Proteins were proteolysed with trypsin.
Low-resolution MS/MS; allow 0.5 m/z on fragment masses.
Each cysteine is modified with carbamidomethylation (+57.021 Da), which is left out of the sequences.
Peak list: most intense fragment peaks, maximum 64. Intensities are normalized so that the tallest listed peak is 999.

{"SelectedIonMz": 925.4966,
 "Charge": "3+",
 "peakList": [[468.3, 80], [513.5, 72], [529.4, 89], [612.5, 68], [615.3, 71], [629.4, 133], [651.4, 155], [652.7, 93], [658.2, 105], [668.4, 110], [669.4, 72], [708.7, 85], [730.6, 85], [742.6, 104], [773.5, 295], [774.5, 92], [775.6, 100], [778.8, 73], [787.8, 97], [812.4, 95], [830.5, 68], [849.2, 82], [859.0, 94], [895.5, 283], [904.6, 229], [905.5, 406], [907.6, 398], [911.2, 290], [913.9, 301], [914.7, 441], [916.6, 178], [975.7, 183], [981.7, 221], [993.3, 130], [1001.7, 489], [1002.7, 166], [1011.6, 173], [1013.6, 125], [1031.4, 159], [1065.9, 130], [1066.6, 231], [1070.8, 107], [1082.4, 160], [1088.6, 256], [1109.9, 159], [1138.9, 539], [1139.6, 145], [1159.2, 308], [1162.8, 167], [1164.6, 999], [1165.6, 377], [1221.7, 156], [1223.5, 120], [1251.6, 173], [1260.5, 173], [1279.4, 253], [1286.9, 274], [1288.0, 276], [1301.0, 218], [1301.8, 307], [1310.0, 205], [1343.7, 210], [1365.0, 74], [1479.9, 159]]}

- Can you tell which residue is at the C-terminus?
  Arginine, written R.

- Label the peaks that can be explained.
  y5	529.4
b5	612.5
y11++	652.7
b17+++	668.4
y13++	730.6
y7	773.5
y7 iso1	774.5
b6	775.6
y14++	787.8
b7	904.6
b16-H2O++	914.7
b8	975.7
b17++	1001.7
y9-NH3	1013.6
y19++	1082.4
b9	1088.6
y20++	1138.9
b22++ or y22-H2O++	1251.6
y22++	1260.5
b23++ or y23-H2O++	1301.0
y23++	1310.0

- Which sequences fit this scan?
  RVNELYEALLNVGCITRPFPTGVR
Posterior probability: 99%

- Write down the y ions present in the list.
  y5, y7, y11, y13, y14, y19, y20, y22 and y23.

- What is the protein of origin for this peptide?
  Histidinol-phosphate aminotransferase (hisC, A6QF32), residues 307 to 330.

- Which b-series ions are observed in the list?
  b5, b6, b7, b8, b9 and b17.

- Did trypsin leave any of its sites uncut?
  Missed cleavage count: 1; located after R1.